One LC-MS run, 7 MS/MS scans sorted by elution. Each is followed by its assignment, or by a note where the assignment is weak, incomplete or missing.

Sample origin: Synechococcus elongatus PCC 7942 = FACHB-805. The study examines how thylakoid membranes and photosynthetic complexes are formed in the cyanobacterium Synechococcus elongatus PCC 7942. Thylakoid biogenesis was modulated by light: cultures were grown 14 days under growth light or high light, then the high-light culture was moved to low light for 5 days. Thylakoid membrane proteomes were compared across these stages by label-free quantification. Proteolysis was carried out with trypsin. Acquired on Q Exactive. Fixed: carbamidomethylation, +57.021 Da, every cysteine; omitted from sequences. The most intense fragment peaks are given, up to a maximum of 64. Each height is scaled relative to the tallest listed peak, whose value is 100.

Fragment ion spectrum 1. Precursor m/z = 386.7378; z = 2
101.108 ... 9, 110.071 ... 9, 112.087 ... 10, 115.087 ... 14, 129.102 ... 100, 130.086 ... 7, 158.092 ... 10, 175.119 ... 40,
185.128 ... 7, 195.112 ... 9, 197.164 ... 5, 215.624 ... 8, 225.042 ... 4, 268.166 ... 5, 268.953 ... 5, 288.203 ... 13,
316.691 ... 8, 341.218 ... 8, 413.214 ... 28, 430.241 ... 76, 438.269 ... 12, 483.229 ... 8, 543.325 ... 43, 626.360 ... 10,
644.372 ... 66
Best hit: KTLPSAR, probability 0.85
Modified residues: none | Chemical formula: C33H61N11O10 | Monoisotopic mass: 771.4603 Da | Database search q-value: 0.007
Fragment matches: 101.108 a1, 112.087 imm R-NH3, 158.092 y1-NH3, 175.119 y1, 215.624 y4^2+, 413.214 y4-NH3, 430.241 y4, 543.325 y5, 626.360 y6-H2O, 644.372 y6

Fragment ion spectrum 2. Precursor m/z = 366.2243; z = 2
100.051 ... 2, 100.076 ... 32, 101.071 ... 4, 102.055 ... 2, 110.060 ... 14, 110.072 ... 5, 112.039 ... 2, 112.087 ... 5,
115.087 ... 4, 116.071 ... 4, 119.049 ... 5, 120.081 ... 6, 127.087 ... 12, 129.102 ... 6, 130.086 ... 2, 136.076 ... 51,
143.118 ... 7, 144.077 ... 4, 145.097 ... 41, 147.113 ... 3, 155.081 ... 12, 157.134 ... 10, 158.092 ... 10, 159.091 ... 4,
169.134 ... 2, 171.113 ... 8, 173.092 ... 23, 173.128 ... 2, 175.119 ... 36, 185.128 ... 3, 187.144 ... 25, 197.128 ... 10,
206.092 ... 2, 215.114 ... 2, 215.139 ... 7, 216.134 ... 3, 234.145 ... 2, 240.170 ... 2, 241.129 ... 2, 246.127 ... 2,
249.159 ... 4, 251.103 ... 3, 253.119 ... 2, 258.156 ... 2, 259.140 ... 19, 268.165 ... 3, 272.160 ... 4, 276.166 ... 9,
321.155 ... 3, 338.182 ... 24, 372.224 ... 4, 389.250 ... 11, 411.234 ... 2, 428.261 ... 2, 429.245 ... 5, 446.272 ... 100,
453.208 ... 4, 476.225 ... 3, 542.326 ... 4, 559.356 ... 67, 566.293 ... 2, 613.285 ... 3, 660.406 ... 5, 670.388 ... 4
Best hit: ATLGLTR, probability 0.99
Modified residues: none | Chemical formula: C31H58N10O10 | Monoisotopic mass: 730.4337 Da | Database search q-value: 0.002
Fragment matches: 112.087 imm R-NH3, 143.118 int. LG-CO, 145.097 a2, 155.081 b2-H2O, 158.092 y1-NH3, 171.113 int. LG, 173.092 b2, 175.119 y1, 187.144 int. TL-CO, 197.128 int. TL-H2O, 215.139 int. TL, 258.156 y2-H2O, 259.140 y2-NH3, 268.165 b3-H2O, 272.160 int. TLG, 276.166 y2, 372.224 y3-NH3, 389.250 y3, 428.261 y4-H2O, 429.245 y4-NH3, 446.272 y4, 542.326 y5-NH3, 559.356 y5, 660.406 y6

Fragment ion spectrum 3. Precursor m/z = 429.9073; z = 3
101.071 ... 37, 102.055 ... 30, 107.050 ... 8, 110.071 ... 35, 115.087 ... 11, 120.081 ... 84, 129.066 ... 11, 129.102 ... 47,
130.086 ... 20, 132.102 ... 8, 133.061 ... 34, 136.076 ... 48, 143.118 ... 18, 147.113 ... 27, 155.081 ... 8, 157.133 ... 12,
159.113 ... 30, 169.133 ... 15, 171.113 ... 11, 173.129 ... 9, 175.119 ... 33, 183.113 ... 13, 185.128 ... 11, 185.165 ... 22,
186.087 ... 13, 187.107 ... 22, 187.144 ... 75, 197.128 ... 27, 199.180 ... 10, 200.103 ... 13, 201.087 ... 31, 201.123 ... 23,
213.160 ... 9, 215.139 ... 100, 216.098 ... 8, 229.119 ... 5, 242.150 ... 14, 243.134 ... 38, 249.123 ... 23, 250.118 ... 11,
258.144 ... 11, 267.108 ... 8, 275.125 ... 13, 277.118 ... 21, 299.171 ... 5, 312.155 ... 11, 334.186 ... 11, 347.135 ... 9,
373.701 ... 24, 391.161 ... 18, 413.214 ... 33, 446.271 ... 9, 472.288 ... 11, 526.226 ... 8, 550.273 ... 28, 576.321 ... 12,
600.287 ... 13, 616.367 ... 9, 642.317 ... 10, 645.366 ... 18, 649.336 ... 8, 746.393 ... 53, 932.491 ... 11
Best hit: LEISVPVHHEK, probability 0.98
Modified residues: none | Chemical formula: C58H94N16O17 | Monoisotopic mass: 1286.6983 Da | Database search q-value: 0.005
Fragment matches: 102.055 imm E, 110.071 imm H, 129.102 y1-H2O, 130.086 y1-NH3, 147.113 y1, 215.139 a2, 243.134 b2, 258.144 y2-H2O, 334.186 int. PVH, 373.701 y6^2+, 413.214 y3, 550.273 y4, 600.287 int. PVHHE, 649.336 y5, 746.393 y6, 932.491 y8

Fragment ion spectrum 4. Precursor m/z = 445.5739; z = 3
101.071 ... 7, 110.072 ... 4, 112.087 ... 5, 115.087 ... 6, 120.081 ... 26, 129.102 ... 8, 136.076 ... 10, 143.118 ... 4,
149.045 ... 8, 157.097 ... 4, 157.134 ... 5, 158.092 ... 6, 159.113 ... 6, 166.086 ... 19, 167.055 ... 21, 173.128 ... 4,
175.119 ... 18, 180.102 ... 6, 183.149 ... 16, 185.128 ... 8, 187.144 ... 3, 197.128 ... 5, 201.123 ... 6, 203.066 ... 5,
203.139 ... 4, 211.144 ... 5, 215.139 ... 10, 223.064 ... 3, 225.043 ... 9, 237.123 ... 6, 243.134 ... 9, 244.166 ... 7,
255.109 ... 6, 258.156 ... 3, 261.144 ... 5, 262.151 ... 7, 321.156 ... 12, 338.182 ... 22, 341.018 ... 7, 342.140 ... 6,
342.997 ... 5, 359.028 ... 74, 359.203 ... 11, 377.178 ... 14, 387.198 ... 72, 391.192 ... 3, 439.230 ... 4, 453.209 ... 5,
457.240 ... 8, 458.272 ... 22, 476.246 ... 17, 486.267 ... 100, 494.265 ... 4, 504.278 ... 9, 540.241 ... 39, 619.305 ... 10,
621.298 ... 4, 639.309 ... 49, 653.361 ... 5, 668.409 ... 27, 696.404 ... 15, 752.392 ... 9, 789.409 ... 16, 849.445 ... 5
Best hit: no confident match

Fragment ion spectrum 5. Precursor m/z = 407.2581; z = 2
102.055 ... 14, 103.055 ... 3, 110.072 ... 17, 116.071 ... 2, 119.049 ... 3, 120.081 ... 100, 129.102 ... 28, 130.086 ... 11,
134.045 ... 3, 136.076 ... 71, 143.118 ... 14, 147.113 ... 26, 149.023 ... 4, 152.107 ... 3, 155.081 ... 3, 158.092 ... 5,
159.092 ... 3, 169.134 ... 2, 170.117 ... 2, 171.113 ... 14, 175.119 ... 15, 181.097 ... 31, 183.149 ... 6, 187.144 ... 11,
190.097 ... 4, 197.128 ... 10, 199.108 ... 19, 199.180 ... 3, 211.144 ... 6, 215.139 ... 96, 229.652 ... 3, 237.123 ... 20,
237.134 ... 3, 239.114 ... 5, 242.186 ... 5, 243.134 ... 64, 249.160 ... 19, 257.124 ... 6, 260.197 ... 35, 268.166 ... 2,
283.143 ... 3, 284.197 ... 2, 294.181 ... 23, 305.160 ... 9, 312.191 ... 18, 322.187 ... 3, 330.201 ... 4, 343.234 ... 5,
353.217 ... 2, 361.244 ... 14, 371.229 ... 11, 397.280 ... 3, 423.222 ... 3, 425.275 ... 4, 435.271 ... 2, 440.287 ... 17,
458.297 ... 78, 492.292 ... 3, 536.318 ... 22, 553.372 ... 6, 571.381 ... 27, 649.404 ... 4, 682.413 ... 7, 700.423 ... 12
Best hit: no confident match

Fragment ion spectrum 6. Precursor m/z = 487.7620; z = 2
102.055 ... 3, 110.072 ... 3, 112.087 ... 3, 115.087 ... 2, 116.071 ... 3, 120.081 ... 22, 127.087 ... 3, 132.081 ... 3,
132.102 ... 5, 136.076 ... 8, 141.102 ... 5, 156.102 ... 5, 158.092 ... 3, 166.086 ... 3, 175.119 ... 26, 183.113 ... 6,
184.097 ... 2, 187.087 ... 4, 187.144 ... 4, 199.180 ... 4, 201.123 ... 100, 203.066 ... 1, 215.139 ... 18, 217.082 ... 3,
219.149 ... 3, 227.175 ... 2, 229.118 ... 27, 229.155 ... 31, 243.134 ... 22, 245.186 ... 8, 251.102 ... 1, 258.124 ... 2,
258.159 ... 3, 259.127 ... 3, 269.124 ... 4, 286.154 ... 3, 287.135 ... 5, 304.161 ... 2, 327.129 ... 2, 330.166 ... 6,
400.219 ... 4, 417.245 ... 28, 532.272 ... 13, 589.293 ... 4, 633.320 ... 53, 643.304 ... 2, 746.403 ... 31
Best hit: DLITDLER, probability 0.98
Modified residues: none | Chemical formula: C41H71N11O16 | Monoisotopic mass: 973.5080 Da | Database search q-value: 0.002
Fragment matches: 102.055 imm E, 112.087 imm R-NH3, 158.092 y1-NH3, 175.119 y1, 187.144 int. IT-CO, 199.180 int. LI-CO, 201.123 a2, 215.139 int. IT, 217.082 int. TD, 227.175 int. LI, 229.118 b2, 243.134 int. LE, 258.124 y4-NH3^2+, 286.154 y2-H2O, 287.135 y2-NH3, 304.161 y2, 330.166 int. ITD, 400.219 y3-NH3, 417.245 y3, 532.272 y4, 633.320 y5, 746.403 y6

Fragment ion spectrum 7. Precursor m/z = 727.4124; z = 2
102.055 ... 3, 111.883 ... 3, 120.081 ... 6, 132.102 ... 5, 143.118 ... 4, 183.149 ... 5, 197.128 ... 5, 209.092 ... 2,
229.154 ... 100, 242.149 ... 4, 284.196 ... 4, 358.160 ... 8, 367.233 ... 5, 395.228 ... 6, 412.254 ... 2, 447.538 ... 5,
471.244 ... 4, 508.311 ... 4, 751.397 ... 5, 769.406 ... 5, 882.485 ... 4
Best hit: none found